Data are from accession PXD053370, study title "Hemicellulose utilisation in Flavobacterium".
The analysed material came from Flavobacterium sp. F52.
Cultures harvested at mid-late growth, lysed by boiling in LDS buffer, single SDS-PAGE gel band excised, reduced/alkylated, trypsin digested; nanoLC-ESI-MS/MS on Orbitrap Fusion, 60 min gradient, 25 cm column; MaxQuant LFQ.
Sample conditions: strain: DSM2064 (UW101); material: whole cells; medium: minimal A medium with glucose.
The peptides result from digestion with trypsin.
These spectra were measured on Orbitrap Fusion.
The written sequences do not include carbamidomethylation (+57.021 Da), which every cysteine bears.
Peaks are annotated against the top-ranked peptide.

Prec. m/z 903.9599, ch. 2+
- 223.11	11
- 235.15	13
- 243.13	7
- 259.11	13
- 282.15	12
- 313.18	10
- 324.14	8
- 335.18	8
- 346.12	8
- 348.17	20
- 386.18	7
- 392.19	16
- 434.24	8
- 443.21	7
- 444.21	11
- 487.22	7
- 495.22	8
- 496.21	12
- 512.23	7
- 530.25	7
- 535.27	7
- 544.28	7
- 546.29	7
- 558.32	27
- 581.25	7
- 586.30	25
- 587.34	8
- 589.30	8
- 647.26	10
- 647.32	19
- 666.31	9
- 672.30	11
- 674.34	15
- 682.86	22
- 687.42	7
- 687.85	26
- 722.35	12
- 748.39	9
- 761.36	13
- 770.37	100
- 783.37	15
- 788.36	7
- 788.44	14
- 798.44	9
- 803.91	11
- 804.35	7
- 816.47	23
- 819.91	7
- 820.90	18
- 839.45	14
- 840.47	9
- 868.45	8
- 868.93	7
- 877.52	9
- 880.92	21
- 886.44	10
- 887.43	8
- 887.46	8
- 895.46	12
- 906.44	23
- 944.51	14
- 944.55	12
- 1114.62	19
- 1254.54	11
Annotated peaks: 687.42: y6, 944.51: y8, 1114.62: y10, 682.86: y12(2+), 868.45: y15(2+), 443.21: b4, 530.25: b5, 798.44: y7-NH3, 674.34: y12-NH3(2+), 512.23: b5-H2O, 895.46: precursor-NH3(2+)
Possible sequences:
- ALEESYVAEQKAELAR (0.90)
Mods: none; Monoisotopic mass: 1805.9159 Da; Precursor mass error: -5.9 ppm; Matched intensity: 15%; Bonds covered: 6 of 15; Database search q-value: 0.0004; Measured neutral mass: 1805.905 Da; Stretches of unproven order: L2-E4, V7-A8, E9-Q10, K11-R16